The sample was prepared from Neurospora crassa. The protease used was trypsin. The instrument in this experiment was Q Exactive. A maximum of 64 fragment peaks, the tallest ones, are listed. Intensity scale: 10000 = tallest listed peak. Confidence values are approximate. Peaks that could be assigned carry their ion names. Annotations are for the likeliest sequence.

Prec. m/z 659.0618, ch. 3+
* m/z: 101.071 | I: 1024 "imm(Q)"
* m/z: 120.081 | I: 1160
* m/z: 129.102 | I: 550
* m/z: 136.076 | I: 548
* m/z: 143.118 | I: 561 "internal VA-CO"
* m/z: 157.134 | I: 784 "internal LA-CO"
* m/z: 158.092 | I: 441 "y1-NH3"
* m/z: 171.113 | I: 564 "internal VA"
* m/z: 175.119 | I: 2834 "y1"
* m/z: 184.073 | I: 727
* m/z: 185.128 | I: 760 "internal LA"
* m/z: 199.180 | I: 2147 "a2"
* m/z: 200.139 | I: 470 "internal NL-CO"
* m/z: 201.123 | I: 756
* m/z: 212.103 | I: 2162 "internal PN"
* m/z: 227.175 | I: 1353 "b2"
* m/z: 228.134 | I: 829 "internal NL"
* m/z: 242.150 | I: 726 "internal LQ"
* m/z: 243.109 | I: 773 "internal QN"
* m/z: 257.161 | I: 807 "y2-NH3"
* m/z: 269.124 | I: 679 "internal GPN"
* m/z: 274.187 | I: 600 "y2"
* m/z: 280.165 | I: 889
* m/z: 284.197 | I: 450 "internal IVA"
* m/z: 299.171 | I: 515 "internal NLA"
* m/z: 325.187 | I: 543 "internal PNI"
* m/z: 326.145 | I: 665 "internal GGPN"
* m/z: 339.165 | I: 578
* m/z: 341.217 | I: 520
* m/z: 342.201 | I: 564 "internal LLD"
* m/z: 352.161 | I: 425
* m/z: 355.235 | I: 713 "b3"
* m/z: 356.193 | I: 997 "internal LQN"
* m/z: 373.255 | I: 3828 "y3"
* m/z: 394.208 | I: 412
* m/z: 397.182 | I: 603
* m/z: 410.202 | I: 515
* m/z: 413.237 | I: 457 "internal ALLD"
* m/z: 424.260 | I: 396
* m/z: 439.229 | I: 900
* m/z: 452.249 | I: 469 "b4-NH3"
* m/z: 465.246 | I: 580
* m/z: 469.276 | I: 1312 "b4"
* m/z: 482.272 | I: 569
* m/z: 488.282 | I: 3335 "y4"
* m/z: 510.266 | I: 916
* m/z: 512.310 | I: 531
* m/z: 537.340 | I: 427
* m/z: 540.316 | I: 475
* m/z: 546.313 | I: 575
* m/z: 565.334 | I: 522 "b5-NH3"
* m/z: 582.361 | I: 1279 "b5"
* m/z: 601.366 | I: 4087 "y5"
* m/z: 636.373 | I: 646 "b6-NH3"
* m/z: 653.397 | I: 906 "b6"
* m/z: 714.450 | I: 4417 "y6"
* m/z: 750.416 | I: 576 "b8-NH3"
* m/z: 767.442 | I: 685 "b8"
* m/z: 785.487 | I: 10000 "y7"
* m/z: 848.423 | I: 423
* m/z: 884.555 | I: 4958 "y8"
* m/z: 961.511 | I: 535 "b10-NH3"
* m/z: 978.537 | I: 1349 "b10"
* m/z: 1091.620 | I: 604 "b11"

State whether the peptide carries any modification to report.
No, nothing to report.

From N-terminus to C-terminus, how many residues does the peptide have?
Length: 19 residues.

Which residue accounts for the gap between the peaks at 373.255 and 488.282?
That is a gap of 115.027, so it matches aspartate (D) (residue mass 115.027).

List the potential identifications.
ILQNLAGGPNIVALLDVVR (prob. 99%)

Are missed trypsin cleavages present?
No.

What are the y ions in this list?
y1, y2, y3, y4, y5, y6, y7 and y8.